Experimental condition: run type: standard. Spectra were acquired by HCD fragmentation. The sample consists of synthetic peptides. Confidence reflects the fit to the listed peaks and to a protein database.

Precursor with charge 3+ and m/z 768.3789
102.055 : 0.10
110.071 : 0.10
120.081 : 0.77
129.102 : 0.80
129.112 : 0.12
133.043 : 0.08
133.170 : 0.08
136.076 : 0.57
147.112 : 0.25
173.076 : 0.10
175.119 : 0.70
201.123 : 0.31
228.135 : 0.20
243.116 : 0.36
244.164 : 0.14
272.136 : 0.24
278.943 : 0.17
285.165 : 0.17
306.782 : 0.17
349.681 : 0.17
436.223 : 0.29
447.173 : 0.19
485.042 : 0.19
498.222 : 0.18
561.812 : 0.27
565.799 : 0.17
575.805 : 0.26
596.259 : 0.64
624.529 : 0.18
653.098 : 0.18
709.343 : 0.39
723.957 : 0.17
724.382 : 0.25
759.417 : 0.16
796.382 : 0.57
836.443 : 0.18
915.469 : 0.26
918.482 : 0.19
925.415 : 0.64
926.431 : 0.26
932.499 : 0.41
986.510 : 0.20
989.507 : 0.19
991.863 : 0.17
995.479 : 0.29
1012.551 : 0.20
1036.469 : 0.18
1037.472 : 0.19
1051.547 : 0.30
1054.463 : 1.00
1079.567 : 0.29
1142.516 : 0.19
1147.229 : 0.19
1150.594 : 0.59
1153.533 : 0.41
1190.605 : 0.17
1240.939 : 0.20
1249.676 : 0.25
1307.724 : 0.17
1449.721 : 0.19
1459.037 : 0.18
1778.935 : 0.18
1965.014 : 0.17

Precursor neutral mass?
Take the m/z, subtract 1.00728, multiply what remains by 3, and you get 2302.115 Da.

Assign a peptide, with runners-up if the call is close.
NSLGQRIYFAVEESIC(cam)FNR
How sure: 0.99
Could also be: none close

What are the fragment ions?
y1 +R 175.119 | y3 +FN 436.223 | y4 +C(cam) 596.259 | y5 +I 709.343 | y6 +S 796.382 | y7 +E 925.415 | y8 +E 1054.463 | y9 +V 1153.533 | y17^2+ 1051.547 | b8 932.499 | b9 +F 1079.567 | b10 +A 1150.594 | b10^2+ 575.805 | b11 +V 1249.676 | y2-NH3 272.136 | y8-H2O 1036.469 | b8-NH3 915.469 | internal SL 201.123 | internal QR 285.165 | imm E 102.055 | imm F 120.081 | imm C(cam) 133.043 | imm Y 136.076 | y8-H2O isotope 1037.472

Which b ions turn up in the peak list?
b8, b9, b10 and b11.

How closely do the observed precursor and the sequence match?
The theoretical m/z is 768.3794, which gives an error of -0.7 ppm.